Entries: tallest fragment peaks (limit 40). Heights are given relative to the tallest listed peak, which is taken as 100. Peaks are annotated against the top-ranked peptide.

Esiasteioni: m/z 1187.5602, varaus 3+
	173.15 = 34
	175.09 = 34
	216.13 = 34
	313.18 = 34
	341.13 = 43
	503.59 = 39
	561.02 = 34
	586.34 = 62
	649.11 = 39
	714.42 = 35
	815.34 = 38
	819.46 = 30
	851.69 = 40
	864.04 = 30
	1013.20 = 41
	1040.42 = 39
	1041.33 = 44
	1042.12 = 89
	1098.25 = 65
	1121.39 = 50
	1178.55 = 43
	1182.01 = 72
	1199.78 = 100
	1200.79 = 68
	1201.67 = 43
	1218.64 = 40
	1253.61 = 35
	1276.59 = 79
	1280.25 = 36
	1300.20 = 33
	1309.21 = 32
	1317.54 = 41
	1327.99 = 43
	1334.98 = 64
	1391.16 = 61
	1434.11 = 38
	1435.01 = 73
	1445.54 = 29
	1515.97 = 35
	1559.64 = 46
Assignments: 175.09 y1 +R, 561.02 y9 2+, 815.34 y14 2+, 1013.20 y18 2+, 1041.33 y19 2+ +G, 1098.25 y20 2+ +I, 1276.59 y23 2+ +DLE, 851.69 y23 3+, 1391.16 y25 2+ +LD, 1434.11 y26 2+ +S, 1515.97 y27 2+ +Y, 1559.64 y28 2+ +S, 313.18 y2-H2O, 173.15 a2
Peptide: ISENSYSLDDLEIGPGQLSSSTFDSEKNESRR
Match confidence: 90%
Chemical formula: C148H234N42O60
Calculated mass: 3559.6550 Da
Precursor error: +1.0 ppm
Backbone bonds with an ion: 11 of 31
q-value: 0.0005
From protein: LIM domain and actin-binding protein 1 (LIMA1, Q9UHB6)
Residues: 224-255
Protein's organism: Homo sapiens

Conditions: This sample is of Homo sapiens origin. Experimental condition: strain: HEK; material: cell lysate; extract: GFP-Trap immunoprecipitation, on-bead trypsin/LysC digest; time: 2 days after transfection. Proteolysis was carried out with trypsin. Mass spectrometer: Orbitrap Fusion. Fragmentation method: HCD. MS2 resolution: low (0.5 m/z tolerance).